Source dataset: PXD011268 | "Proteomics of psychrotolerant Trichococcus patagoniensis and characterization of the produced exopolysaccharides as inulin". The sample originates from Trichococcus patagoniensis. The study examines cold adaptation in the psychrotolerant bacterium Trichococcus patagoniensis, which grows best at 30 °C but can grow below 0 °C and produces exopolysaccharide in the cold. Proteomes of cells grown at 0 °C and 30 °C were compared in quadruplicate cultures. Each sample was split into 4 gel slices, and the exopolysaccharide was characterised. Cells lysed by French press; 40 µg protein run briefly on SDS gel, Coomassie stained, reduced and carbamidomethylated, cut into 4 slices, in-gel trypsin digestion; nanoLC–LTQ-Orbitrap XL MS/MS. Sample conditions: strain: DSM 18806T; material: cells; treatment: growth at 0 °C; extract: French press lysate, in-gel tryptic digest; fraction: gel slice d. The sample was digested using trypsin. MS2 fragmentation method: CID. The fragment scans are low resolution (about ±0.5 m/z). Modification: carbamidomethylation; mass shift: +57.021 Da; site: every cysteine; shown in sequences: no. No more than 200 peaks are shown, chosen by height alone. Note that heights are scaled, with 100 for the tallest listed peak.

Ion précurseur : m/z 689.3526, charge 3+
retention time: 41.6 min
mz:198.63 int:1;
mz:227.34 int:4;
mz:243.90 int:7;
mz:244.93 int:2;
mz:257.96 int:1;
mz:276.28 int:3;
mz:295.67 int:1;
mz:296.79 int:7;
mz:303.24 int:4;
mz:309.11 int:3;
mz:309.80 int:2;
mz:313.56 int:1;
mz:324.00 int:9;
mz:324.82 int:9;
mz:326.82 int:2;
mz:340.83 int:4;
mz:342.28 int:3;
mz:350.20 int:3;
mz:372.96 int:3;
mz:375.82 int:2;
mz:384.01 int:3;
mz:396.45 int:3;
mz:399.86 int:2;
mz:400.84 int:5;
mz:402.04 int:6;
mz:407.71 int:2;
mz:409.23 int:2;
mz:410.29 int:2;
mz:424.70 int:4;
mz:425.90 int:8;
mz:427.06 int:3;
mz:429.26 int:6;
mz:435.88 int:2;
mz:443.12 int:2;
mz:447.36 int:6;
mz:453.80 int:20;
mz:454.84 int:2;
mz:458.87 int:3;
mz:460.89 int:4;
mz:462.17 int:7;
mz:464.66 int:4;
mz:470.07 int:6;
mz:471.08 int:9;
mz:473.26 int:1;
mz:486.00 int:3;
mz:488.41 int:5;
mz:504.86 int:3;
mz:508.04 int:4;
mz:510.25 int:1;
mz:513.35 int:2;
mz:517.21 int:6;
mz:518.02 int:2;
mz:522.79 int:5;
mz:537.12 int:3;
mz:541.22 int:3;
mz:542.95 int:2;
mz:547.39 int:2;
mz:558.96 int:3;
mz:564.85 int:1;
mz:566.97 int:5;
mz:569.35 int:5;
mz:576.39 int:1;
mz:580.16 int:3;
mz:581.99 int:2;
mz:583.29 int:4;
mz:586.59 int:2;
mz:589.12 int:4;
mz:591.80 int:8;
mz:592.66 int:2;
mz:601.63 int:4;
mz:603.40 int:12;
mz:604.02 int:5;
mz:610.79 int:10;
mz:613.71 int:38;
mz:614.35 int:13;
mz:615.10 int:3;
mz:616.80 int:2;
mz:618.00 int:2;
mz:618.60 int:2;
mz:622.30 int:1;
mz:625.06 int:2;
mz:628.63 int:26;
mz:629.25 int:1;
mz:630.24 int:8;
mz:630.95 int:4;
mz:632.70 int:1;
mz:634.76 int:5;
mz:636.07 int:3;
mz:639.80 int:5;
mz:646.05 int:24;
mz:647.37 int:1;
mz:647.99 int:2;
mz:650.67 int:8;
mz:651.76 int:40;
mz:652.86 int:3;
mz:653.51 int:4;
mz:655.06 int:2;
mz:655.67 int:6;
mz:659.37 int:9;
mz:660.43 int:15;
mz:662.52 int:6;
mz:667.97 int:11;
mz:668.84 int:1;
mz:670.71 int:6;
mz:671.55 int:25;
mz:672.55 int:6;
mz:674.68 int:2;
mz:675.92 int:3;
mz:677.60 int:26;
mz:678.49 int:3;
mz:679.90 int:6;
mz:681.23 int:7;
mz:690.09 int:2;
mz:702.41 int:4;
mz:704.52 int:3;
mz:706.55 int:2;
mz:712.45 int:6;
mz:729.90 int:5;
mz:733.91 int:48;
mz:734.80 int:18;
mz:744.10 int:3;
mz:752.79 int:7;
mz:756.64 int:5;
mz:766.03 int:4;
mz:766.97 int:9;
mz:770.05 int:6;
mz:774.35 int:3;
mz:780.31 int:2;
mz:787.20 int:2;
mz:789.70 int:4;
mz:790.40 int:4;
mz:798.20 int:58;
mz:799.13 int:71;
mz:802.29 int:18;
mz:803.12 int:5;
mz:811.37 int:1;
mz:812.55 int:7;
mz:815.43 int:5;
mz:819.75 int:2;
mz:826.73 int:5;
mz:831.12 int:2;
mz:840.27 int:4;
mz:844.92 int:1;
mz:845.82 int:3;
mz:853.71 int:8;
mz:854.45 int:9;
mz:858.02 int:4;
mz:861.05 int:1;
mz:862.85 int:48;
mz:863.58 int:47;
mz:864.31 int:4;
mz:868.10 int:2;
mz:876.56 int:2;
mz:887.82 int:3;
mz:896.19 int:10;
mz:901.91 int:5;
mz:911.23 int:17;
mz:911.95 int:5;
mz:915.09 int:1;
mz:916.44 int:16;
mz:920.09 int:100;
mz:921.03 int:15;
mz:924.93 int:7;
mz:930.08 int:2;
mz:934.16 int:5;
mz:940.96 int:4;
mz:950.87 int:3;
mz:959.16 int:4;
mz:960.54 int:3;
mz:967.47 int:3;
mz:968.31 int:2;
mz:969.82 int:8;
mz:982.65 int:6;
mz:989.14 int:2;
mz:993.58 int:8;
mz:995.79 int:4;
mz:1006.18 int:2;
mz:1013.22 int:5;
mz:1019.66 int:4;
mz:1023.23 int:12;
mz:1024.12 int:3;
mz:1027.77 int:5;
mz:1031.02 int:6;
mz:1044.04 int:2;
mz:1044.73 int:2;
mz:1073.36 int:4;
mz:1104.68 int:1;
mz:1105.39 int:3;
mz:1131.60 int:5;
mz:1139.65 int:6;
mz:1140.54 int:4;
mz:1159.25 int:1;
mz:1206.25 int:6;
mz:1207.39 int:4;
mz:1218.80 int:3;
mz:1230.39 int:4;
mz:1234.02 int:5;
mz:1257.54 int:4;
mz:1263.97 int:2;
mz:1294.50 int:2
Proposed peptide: GGLNEEM(ox)LYQIGEALEKR
Confidence: probable
Mods: oxidation on M7
Chemical formula: C88H144N24O31S
Monoisotopic mass: 2065.0150 Da
Precursor mass error: +10.1 ppm
Explained intensity: 27%
Cleavages seen: 8 of 17
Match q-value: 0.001
Source protein: RNA-binding protein (C8U37_101100, A0A2T5IR11)
Taxon: Trichococcus patagoniensis
Observed mass: 2065.036 Da
What each peak is: [(303.24, "y2"), (471.08, "b5"), (613.71, "y15+++"), (660.43, "y11++"), (733.91, "y12++"), (798.20, "y13++"), (802.29, "y7"), (803.12, "y7 isotope"), (862.85, "y14++"), (911.23, "y15-H2O++"), (920.09, "y15++"), (1023.23, "b9"), (1024.12, "b9 isotope")]